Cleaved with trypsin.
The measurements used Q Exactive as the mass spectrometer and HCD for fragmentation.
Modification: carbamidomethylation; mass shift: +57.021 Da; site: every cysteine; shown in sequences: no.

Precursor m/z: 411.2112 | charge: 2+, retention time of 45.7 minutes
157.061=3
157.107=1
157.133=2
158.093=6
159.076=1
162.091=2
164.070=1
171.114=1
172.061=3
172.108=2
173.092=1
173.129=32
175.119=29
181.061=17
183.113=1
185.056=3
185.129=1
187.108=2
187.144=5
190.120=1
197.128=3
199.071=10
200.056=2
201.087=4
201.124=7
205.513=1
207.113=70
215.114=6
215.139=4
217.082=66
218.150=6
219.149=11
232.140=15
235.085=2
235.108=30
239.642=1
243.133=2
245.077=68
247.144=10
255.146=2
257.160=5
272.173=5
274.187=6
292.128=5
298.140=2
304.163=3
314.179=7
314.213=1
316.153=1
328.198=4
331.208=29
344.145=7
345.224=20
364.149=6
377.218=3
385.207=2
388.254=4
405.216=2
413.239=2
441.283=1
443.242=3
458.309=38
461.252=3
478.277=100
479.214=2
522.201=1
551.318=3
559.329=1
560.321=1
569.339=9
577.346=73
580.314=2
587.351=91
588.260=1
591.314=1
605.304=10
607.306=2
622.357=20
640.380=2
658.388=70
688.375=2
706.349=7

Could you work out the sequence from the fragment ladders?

The precursor sits at m/z 411.2112 with charge 2+, so the neutral mass is 820.408 Da.

y ladder from the C-terminus, baseline water + proton = 19.018:
y1 175.119: +156.101 = R
y2 232.140: +57.021 = G
y3 331.208: +99.068 = V
y4 478.277: +147.069 = F
y5 577.346: +99.069 = V
From the end of the y ladder to the whole peptide (MH+): 244.07 = a mass that would fit D + E, or M(+15.99) + P

b series read N-terminus first; origin at a proton (1.007):
b2 245.077: +244.070 = a mass that would fit D + E, or M(+15.99) + P
b3 344.145: +99.068 = V

What the steps support is {244.070}VFVGR; they leave the rest open.

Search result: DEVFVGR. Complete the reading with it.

The gap of 244.070 is DE, calculated 244.070.
Total: 820.408 Da calculated, 820.408 Da from the precursor.

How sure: firm, 99%
Annotation:
ion	m/z
y1-H2O	157.107
y1-NH3	158.093
y1	175.119
y2-NH3	215.114
a2	217.082
internal VF-CO	219.149
y2	232.140
y4++	239.642
b2	245.077
internal VF	247.144
internal FVG	304.163
y3-NH3	314.179
a3	316.153
y3	331.208
b3	344.145
y4-NH3	461.252
y4	478.277
y5-NH3	560.321
y5	577.346
y6-H2O	688.375
Likely interfering peptide: YAELAVR, charge 2, m/z 411.23; its peaks: b2 235.108, y2 274.187, y3 345.224, b3 364.149, y4 458.309, y5 587.351, y6 658.388